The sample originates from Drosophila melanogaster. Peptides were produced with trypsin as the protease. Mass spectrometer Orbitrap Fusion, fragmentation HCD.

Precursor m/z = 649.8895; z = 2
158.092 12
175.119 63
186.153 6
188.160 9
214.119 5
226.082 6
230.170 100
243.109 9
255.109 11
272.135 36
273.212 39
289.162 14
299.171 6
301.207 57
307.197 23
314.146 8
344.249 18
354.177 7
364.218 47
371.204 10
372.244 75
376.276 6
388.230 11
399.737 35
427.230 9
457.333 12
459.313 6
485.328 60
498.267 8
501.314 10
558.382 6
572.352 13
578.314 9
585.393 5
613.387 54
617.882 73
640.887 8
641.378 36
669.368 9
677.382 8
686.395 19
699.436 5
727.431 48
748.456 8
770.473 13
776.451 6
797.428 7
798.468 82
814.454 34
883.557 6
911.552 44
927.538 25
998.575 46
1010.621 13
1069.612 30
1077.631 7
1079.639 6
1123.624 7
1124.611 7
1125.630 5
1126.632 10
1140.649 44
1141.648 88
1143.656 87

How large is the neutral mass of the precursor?
That works out to 1297.764 Da: (m/z − 1.00728) × 2.

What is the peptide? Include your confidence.
(+229.16)-AAIQNALVNR
Reliability: secure
Not ruled out: none

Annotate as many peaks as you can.
158.092 (y1-NH3), 175.119 (y1), 214.119 (internal VN), 230.170 (tag ion), 243.109 (internal QN), 272.135 (y2-NH3), 273.212 (a1), 289.162 (y2), 299.171 (internal NAL), 301.207 (b1), 314.146 (internal QNA), 344.249 (a2), 371.204 (y3-NH3), 372.244 (b2), 388.230 (y3), 427.230 (internal AIQN), 457.333 (a3), 485.328 (b3), 501.314 (y4), 572.352 (y5), 585.393 (a4), 613.387 (b4), 640.887 (p-H2O(2+)), 641.378 (p-NH3(2+)), 669.368 (y6-NH3), 686.395 (y6), 699.436 (a5), 727.431 (b5), 770.473 (a6), 797.428 (y7-NH3), 798.468 (b6), 814.454 (y7), 883.557 (a7), 911.552 (b7), 927.538 (y8), 998.575 (y9), 1010.621 (b8)